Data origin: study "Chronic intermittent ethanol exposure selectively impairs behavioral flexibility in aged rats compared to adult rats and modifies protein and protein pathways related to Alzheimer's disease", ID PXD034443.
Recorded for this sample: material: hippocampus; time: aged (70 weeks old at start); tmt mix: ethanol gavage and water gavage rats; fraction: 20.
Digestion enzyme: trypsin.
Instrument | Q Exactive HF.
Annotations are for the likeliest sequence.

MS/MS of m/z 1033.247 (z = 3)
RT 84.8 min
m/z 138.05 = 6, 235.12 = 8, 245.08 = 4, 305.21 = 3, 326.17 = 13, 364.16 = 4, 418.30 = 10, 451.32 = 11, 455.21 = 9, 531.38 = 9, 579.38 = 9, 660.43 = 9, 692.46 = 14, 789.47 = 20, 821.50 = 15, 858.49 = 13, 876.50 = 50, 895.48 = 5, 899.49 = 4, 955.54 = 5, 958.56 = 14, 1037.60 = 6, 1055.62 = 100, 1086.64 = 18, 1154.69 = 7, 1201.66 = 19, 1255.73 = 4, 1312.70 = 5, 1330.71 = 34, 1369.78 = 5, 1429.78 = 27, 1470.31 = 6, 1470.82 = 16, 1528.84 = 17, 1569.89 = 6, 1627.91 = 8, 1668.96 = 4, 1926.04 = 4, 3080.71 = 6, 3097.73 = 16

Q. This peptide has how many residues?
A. Peptide length = 22 residues.

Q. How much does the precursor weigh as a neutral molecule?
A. It is 3096.719 Da, since (m/z − 1.00728) × 3 gives that value.

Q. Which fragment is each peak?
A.
- 451.32: y1+
- 579.38: y2+
- 692.46: y3+
- 821.50: y4+
- 958.56: y5+
- 1055.62: y6+
- 1154.69: y7+
- 1255.73: y8+
- 1369.78: y9+
- 1470.82: y10+
- 1569.89: y11+
- 1668.96: y12+
- 418.30: b1+
- 531.38: b2+
- 660.43: b3+
- 789.47: b4+
- 876.50: b5+
- 1086.64: b7+
- 1201.66: b8+
- 1330.71: b9+
- 1429.78: b10+
- 1528.84: b11+
- 1627.91: b12+
- 1037.60: y6-H2O+
- 858.49: b5-H2O+
- 955.54: b6-H2O+
- 1312.70: b9-H2O+
- 1926.04: b15-H2O+
- 3097.73: prec+
- 235.12: PH internal
- 245.08: DE internal
- 326.17: PID internal
- 364.16: PHE internal
- 455.21: PIDE internal
- 305.21: cleaved tag

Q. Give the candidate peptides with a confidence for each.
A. (tmtpro)-LIEESPIDEVVVTNTVPHELQK(tmtpro), probability 99%

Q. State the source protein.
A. Phosphoribosyl pyrophosphate synthase-associated protein 1 (Prpsap1, Q63468), residues 296 to 317.

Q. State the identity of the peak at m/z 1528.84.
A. m/z 1528.84 corresponds to b11+, i.e. the first 11 residues (LIEESPIDEVV), charge 1+.

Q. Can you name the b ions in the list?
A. b1, b2, b3, b4, b5, b7, b8, b9, b10, b11 and b12.

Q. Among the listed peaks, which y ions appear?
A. y1, y2, y3, y4, y5, y6, y7, y8, y9, y10, y11 and y12.